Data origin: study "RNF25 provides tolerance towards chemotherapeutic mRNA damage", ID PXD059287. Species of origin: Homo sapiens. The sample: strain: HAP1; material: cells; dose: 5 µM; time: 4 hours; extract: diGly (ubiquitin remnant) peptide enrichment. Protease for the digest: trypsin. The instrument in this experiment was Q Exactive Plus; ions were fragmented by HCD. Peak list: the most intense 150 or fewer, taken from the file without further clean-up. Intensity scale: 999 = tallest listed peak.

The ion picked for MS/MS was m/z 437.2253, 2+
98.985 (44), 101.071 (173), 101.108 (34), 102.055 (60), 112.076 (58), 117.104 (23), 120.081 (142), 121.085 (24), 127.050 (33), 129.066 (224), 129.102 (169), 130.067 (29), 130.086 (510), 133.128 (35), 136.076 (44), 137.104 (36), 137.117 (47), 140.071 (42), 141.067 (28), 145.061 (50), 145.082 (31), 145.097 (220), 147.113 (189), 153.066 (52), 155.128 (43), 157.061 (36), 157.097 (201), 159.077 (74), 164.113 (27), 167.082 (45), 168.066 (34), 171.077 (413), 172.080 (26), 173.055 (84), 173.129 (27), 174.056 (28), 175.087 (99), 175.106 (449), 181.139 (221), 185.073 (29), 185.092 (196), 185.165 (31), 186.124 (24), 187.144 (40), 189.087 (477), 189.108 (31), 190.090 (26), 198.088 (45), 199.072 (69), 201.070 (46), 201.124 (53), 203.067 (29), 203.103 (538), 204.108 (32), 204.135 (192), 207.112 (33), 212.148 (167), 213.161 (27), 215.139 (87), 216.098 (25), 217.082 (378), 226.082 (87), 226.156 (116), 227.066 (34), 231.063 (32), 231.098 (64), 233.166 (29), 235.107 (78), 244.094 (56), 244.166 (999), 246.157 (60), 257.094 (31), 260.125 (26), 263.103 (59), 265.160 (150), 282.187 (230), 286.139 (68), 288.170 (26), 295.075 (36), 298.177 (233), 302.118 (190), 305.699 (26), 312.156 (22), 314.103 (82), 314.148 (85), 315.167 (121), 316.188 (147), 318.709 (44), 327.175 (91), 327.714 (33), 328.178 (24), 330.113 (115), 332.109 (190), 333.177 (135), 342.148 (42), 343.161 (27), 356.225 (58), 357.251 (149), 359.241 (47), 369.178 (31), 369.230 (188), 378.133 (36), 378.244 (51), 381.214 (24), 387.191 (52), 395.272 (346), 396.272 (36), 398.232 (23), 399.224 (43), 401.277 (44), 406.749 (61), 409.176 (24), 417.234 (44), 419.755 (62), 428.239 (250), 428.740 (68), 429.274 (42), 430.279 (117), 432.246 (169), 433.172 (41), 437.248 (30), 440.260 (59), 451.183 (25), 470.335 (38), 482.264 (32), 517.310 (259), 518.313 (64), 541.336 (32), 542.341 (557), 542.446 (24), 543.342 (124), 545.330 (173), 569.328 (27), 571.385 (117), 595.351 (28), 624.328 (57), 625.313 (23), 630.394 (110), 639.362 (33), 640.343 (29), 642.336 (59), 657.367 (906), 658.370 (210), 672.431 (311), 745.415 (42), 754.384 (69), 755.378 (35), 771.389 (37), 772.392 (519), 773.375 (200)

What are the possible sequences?
TDDFITR[+6.0201], probability 0.99

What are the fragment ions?
y1	181.139
y2	282.187
y3	395.272
y4	542.341
y5	657.367
y6	772.392
b2	217.082
b3	332.109
y1-NH3	164.113
y2-NH3	265.160
y3-NH3	378.244
y5-H2O	639.362
y5-NH3	640.343
y6-H2O	754.384
b2-H2O	199.072
a2	189.087
internal-DDF	378.133
immonium F	120.081
immonium F M+1	121.085
a2 M+1	190.090
y3 M+1	396.272
y4 M+1	543.342
y5 M+1	658.370

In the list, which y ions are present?
y1, y2, y3, y4, y5 and y6.

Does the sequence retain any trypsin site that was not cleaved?
None were missed.

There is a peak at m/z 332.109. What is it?
The m/z 332.109 peak is b3, meaning the first 3 residues (TDD), charge 1+.

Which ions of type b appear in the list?
b2 and b3.